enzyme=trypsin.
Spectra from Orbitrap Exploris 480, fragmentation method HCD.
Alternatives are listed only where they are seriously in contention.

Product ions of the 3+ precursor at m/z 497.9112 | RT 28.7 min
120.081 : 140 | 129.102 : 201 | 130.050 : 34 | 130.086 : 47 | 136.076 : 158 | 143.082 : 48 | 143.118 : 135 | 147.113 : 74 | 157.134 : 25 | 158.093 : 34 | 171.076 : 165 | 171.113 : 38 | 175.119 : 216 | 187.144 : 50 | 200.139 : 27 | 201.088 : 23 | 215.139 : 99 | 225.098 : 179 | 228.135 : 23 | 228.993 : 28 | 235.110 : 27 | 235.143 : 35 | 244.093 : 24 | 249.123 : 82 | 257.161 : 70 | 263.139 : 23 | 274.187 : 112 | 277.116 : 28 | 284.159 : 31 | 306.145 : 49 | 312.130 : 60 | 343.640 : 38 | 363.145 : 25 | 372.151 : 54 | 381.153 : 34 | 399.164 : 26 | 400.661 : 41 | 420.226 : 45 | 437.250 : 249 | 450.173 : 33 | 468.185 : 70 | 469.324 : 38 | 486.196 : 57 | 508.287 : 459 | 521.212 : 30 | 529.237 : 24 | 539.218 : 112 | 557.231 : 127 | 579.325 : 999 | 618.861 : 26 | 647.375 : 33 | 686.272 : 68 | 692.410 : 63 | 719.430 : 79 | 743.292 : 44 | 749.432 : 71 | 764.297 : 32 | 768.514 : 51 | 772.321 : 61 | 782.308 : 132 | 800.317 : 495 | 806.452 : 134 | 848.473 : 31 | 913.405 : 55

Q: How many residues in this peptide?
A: A total of 15 residues.

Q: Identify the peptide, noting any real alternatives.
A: SHSSSAEGGIAAYVR, high, 99%

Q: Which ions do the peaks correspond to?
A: 136.08 imm(Y) | 143.08 internal AA | 143.12 internal GI-CO | 158.09 y1-NH3 | 171.11 internal GI | 175.12 y1 | 201.09 internal AE | 225.10 b2 | 228.14 internal GGI | 235.14 internal YV-CO | 244.09 internal EGG | 257.16 y2-NH3 | 263.14 internal YV | 274.19 y2 | 306.15 internal AAY | 312.13 b3 | 343.64 b7 2+ | 363.15 b8-H2O 2+ | 372.15 b8 2+ | 381.15 b4-H2O | 399.16 b4 | 400.66 b9 2+ | 420.23 y3-NH3 | 437.25 y3 | 468.19 b5-H2O | 486.20 b5 | 508.29 y4 | 529.24 a6 | 539.22 b6-H2O | 557.23 b6 | 579.33 y5 | 686.27 b7 | 692.41 y6 | 743.29 b8 | 749.43 y7 | 772.32 a9 | 782.31 b9-H2O | 800.32 b9 | 806.45 y8 | 913.41 b10

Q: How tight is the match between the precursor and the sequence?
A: Taking 497.9111 as the calculated m/z, the error equals +0.3 ppm.

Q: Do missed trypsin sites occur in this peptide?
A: Missed sites: 0.